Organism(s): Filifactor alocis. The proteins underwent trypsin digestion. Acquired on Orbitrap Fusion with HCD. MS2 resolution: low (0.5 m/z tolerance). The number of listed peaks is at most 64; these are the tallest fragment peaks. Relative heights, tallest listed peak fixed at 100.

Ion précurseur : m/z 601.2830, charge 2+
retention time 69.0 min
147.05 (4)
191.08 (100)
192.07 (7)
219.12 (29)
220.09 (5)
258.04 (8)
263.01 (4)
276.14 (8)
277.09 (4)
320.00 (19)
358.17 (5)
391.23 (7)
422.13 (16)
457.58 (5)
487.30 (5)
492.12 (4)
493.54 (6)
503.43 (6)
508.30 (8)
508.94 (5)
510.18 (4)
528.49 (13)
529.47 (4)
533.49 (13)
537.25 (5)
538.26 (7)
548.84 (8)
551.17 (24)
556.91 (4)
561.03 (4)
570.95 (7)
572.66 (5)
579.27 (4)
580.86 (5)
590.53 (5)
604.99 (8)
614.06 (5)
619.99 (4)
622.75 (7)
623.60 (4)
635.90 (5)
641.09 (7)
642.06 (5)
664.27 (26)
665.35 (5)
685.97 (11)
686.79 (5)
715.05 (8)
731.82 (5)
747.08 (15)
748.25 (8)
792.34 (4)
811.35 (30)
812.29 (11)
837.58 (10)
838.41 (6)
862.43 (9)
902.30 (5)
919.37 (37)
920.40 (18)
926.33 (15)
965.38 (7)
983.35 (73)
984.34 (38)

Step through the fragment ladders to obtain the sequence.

The precursor m/z of 601.2830 at charge 2+ translates to a neutral mass of 1200.551 Da.

y series from the C-terminal end, starting value H2O + H+ (19.018):
y1 147.05: +128.03 = K/Q
y3 422.13: +275.08 = a gap (could be C(+57.02) + D, or F + K/Q, or K/Q + M(+15.99), in either order)
y4 551.17: +129.04 = E
y5 664.27: +113.10 = L/I
y6 811.35: +147.08 = F
y7 926.33: +114.98 = D
y8 983.35: +57.02 = G
Taking the last y ion from MH+ leaves 218.21 = a gap (could be A + F, or A + M(+15.99), or M + S, in either order)

We read the b series from the N-terminus, starting from a proton (1.007):
b2 219.12: +218.11 = a gap (could be A + F, or A + M(+15.99), or M + S, in either order)
b3 276.14: +57.02 = G
b4 391.23: +115.09 = D
b5 538.26: +147.03 = F

That gives [gap 218.11]GDFLE[gap 275.08](K/Q); these steps do not settle the rest. L = Leu or Ile.

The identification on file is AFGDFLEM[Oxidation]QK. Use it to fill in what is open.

218.11 = AF (calculated 218.106)
275.08 = M[Oxidation]Q (calculated 275.094)
Its calculated mass is 1200.549 Da, and the precursor gives 1200.551.

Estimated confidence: 0.99
Annotated peaks:
  147.05 y_1
  191.08 a_2
  219.12 b_2
  258.04 b_3-H2O or y_2-NH3
  276.14 b_3
  391.23 b_4
  422.13 y_3
  492.12 y_8++
  538.26 b_5
  551.17 y_4
  664.27 y_5
  665.35 y_5 isotope
  811.35 y_6
  812.29 y_6 isotope
  926.33 y_7
  965.38 y_8-H2O
  983.35 y_8
  984.34 y_8 isotope